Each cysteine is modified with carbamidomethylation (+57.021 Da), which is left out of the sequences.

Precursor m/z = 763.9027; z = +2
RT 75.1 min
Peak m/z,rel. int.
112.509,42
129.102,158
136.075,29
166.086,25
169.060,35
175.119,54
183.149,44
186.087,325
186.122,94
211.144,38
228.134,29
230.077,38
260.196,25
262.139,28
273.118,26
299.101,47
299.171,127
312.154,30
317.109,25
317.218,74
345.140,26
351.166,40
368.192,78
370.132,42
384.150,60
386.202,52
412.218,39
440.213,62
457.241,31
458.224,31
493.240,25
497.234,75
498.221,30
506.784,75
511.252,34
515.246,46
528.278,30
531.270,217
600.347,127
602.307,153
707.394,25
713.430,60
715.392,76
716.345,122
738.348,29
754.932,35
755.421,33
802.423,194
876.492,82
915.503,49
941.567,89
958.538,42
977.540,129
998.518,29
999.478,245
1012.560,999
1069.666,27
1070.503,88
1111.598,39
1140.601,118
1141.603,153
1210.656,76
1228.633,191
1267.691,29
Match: ANLSEPISLAPMQR
Confidence in the match: 0.99
Close rivals: -
Modifications: none
Calculated mass: 1525.7923 Da
Precursor mass error: -0.9 ppm
Share of listed intensity explained: 55%
Bonds covered: 10 of 13
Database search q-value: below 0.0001
Protein: Deoxyuridine 5'-triphosphate nucleotidohydrolase (dut, A0A139KUF5)
Protein positions: 28-41
Precursor neutral mass: 1525.791 Da
Peak assignments:
175.119 y1
531.270 y4
602.307 y5
715.392 y6
802.423 y7
915.503 y8
1012.560 y9
506.784 y9++
1141.603 y10
1228.633 y11
186.087 b2
299.171 b3
386.202 b4
515.246 b5
169.060 b2-NH3
368.192 b4-H2O
497.234 b5-H2O
498.221 b5-NH3
183.149 int. PI-CO
211.144 int. PI
228.134 int. NL
Likely interfering peptide: GGETLKPSIDLVGKI/2 at m/z 763.94, with y2 260.196, y3 317.218, b4 345.140, b5 458.224, y9 941.567, b10 998.518, y10 1069.666, b11 1111.598, b13 1267.691

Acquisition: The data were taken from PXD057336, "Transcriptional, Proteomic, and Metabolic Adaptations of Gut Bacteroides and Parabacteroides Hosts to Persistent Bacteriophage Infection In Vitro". Digestion enzyme: trypsin. Which instrument and fragmentation? Orbitrap Exploris 480 and HCD.